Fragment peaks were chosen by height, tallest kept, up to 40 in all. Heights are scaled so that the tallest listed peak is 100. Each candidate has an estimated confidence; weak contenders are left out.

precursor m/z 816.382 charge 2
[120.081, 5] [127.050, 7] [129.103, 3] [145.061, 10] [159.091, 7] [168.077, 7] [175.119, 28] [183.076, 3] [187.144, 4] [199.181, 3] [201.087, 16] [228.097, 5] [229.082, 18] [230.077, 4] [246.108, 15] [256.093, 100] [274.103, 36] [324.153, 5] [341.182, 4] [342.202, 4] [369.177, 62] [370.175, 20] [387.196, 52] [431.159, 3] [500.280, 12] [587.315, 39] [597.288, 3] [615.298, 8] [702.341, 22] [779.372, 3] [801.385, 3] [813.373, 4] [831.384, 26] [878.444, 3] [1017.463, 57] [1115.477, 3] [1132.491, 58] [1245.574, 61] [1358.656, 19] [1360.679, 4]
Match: [+57.0215]-DTILDWEDSLPDR
Confidence: 0.55
Close rivals: D[+57.0215]TILDWEDSLPDR (confidence 0.15)
Peak assignments (best match): 145.061 (a1+); 159.091 (imm W); 175.119 (y1+); 246.108 (a2+); 256.093 (b2-H2O+); 274.103 (b2+); 342.202 (int ILD); 369.177 (b3-H2O+); 370.175 (y3-NH3+); 387.196 (y3+); 431.159 (int DWE); 587.315 (y5+); 597.288 (b5-H2O+); 615.298 (b5+); 702.341 (y6+); 801.385 (b6+); 813.373 (y7-H2O+); 831.384 (y7+); 1017.463 (y8+); 1115.477 (y9-NH3+); 1132.491 (b9+); 1245.574 (b10+); 1358.656 (y11+)

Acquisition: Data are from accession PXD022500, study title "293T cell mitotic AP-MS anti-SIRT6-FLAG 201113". The specimen is from Homo sapiens. Sample conditions: strain: HEK293T; material: cells; treatment: paclitaxel (mitotic arrest); time: mitosis; medium: DMEM with 10% fetal bovine serum; extract: anti-FLAG immunoprecipitation, in-gel digest. Digestion: trypsin. Setup: Q Exactive HF, HCD.